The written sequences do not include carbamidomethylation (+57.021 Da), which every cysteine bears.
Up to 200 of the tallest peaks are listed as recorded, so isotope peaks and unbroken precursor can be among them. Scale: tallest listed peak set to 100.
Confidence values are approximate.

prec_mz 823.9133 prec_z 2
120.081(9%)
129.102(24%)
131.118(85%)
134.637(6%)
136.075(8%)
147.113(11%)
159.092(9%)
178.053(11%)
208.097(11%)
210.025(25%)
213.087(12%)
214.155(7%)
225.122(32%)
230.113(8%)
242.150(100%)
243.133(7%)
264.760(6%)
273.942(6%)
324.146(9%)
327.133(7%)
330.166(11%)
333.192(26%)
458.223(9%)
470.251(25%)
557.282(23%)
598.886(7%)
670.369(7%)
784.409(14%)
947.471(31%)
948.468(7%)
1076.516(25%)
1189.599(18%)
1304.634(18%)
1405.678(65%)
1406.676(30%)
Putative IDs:
- LQTDLEYNLSHWK - 0.99
Modifications: none; Elemental formula: C75H111N19O23
Fragment matches:
147.113 → y1+
333.192 → y2+
470.251 → y3+
557.282 → y4+
670.369 → y5+
784.409 → y6+
947.471 → y7+
1076.516 → y8+
1189.599 → y9+
1304.634 → y10+
1405.678 → y11+
242.150 → b2+
458.223 → b4+
129.102 → y1-H2O+
225.122 → b2-NH3+
214.155 → a2+
230.113 → int(QT)
243.133 → int(LE)
324.146 → int(HW)
330.166 → int(TDL)
136.075 → imm Y
159.092 → imm W
948.468 → y7+ M+1
1406.676 → y11+ M+1

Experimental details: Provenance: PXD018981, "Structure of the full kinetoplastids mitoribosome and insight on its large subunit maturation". The study's record names Leishmania tarentolae and Trypanosoma cruzi cruzi. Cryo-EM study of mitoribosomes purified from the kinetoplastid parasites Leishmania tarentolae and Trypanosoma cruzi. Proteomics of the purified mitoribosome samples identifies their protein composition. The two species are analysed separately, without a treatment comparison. Digested with trypsin. Instrument = Q Exactive; fragmentation = HCD.